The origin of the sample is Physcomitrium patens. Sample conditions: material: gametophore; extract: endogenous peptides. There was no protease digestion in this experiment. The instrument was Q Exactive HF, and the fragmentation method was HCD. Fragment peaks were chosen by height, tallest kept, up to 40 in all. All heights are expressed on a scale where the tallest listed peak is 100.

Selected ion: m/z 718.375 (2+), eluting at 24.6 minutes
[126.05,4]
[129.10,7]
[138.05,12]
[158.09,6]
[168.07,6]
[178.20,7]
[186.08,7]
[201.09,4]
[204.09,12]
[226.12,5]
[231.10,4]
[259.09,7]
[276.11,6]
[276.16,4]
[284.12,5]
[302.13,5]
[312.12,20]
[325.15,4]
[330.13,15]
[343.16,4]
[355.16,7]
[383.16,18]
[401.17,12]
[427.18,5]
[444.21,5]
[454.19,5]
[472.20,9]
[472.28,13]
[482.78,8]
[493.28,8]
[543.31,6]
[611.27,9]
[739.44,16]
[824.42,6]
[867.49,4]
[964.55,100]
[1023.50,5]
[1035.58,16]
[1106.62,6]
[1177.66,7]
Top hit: EEAAAPGAPVAPVKE
Conf.: high, 99%
Formula: C63H102N16O22
Theoretical neutral mass: 1434.7355 Da
Matched intensity: 73%
Backbone bonds with an ion: 9 of 14
Source protein: Uncharacterized protein (LOC112273668, A0A2K1ITG5)
Residues: 110-124
Protein's organism: Physcomitrium patens
Measured neutral mass: 1434.735 Da
Fragment assignments:
  964.55 y10
  312.12 b3-H2O
  383.16 b4-H2O
  1035.58 y11
  739.44 y7
  330.13 b3
  472.28 y4
  401.17 b4
  472.20 b5
  482.78 y10++
  493.28 int(PGAPVA)
  1177.66 y13
  259.09 b2
  1106.62 y12
  543.31 y5
  444.21 a5
  226.12 int(APG)
  302.13 a3
  454.19 b5-H2O
  231.10 a2
  867.49 y9
  276.16 y2
  201.09 int(EA)
  343.16 int(EAAA)